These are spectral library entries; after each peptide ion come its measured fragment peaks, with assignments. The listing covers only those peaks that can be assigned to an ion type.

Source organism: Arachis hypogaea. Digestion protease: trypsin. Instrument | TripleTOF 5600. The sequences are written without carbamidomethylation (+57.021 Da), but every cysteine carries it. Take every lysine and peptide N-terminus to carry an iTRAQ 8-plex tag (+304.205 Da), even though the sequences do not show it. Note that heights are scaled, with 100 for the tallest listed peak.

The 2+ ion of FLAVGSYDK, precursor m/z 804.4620
451.3120;48.6 y1
452.2810;100.0 b1
565.3669;43.1 b2
636.4088;32.9 b3
735.4667;26.9 b4
873.4667;26.6 y5
972.5297;24.6 y6
1043.5702;20.1 y7
1156.6741;19.2 y8
1157.6025;24.7 b8
Probability: 0.99

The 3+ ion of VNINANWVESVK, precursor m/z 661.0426
159.0930;100.0 Imm-W
305.2106;17.7 whole tag
376.2866;7.1 a1
404.2786;57.5 b1
451.3178;54.7 y1
518.3201;70.2 b2
550.3911;10.9 y2
631.4039;24.9 b3
637.4184;19.6 y3
745.4420;27.1 b4
748.4518;11.8 y4-H2O
766.4506;41.6 y4
816.4886;18.0 b5
865.5409;6.8 y5
930.5138;60.4 b6
1116.6025;8.1 b7
Probability: 0.99

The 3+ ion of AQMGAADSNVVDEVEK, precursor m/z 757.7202
305.2095;17.7 whole tag
376.2513;17.1 b1
451.3163;100.0 y1
504.3018;23.3 b2
580.3590;21.6 y2
679.4241;24.6 y3
692.3695;20.8 b4
763.3990;43.1 b5
923.5046;20.8 y5
949.4671;19.3 b7
1150.5632;16.2 b9
1249.5917;24.6 b10
Probability: 0.99